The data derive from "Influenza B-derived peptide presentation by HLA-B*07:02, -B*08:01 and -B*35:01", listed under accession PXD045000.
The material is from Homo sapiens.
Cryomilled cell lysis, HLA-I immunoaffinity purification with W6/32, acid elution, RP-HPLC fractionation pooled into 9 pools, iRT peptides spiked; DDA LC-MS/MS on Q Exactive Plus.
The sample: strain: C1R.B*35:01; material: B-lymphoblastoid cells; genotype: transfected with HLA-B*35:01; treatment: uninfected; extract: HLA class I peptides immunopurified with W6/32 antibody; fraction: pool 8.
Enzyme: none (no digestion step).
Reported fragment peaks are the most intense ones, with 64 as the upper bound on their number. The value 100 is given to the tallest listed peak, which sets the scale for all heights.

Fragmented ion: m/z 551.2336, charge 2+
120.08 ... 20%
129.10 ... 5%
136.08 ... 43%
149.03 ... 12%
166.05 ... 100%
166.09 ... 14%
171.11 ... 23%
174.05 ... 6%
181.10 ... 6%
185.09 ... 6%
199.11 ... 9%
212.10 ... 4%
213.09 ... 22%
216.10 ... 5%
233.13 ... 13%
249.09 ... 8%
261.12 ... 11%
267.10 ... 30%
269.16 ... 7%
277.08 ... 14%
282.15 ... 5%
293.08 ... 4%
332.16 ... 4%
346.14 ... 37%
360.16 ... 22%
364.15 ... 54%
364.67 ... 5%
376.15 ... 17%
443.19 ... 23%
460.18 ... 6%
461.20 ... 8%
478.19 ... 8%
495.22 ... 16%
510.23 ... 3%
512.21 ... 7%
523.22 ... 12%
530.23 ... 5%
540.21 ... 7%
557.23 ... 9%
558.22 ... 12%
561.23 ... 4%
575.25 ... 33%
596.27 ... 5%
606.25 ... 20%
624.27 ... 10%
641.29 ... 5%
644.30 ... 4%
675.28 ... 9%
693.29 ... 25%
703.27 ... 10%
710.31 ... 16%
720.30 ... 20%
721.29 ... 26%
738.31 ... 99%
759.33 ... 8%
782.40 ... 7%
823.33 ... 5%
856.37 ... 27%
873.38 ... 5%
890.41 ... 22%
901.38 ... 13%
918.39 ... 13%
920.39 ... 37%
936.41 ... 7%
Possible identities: {"YPDFTNPTM(ox)": "firm"}
Modified residues: oxidation on M9
Formula: C49H68N10O17S
Theoretical neutral mass: 1100.4485 Da
Precursor error: +3.8 ppm
Share of listed intensity explained: 74%
Bonds covered: 7 of 8
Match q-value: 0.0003
Observed mass: 1100.453 Da
Fragment assignments: 166.05 (y1), 267.10 (y2), 364.15 (y3), 478.19 (y4), 261.12 (b2), 376.15 (b3), 523.22 (b4), 624.27 (b5), 738.31 (b6), 936.41 (b8), 249.09 (y2-H2O), 346.14 (y3-H2O), 460.18 (y4-H2O), 561.23 (y5-H2O), 823.33 (y7-H2O), 920.39 (y8-H2O), 606.25 (b5-H2O), 720.30 (b6-H2O), 721.29 (b6-NH3), 918.39 (b8-H2O), 233.13 (a2), 495.22 (a4), 596.27 (a5), 710.31 (a6), 171.11 (internal PT-CO), 181.10 (internal PT-H2O), 185.09 (internal PD-CO), 199.11 (internal PT), 212.10 (internal NP), 213.09 (internal PD), 216.10 (internal TN), 360.16 (internal PDF), 461.20 (internal PDFT), 575.25 (internal PDFTN), 120.08 (imm F), 136.08 (imm Y)